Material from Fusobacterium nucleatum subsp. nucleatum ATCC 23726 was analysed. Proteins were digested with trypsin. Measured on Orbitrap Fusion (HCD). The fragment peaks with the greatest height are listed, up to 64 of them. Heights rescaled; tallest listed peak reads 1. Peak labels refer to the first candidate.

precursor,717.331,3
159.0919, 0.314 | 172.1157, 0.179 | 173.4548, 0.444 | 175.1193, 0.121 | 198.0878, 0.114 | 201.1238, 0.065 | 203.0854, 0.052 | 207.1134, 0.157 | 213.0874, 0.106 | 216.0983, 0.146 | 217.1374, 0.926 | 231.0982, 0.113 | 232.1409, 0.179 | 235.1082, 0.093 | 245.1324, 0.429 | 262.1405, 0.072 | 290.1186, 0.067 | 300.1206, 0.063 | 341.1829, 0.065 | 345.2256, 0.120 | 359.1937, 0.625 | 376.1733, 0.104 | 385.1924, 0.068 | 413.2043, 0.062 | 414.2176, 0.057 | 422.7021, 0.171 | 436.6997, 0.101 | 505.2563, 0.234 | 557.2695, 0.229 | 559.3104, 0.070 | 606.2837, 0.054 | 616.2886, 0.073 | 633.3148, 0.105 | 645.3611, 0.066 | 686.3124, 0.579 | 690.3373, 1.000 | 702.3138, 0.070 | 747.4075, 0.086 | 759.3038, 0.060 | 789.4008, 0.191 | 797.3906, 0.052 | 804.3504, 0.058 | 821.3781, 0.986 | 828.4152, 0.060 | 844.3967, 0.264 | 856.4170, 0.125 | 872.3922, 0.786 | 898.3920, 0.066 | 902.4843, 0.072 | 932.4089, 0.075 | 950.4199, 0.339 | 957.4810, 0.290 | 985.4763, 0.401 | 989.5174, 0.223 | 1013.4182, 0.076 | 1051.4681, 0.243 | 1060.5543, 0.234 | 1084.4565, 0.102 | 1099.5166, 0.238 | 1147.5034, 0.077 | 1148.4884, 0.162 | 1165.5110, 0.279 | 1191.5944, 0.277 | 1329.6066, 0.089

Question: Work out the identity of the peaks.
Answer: immonium W at 159.0919, y1 at 175.1193, internal NT-H2O at 198.0878, internal TE-H2O at 213.0874, internal NT at 216.0983, internal TE at 231.0982, y2 at 232.1409, y3 at 345.2256, internal WLN at 414.2176, b7²⁺ at 436.6997, y4 at 505.2563, b5 at 557.2695, y5-NH3 at 616.2886, y5 at 633.3148, b6 at 686.3124, y6 at 690.3373, y7-NH3 at 804.3504, y7 at 821.3781, a7 at 844.3967, b7 at 872.3922, y8-H2O at 932.4089, y8 at 950.4199, a8 at 957.4810, b8 at 985.4763, y9 at 1051.4681, b9 at 1099.5166, y10-H2O at 1147.5034, y10-NH3 at 1148.4884, y10 at 1165.5110, b11 at 1329.6066

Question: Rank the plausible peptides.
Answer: LGRDDEWLNTEMGQC(cam)LGR
Estimated confidence: confident, 99%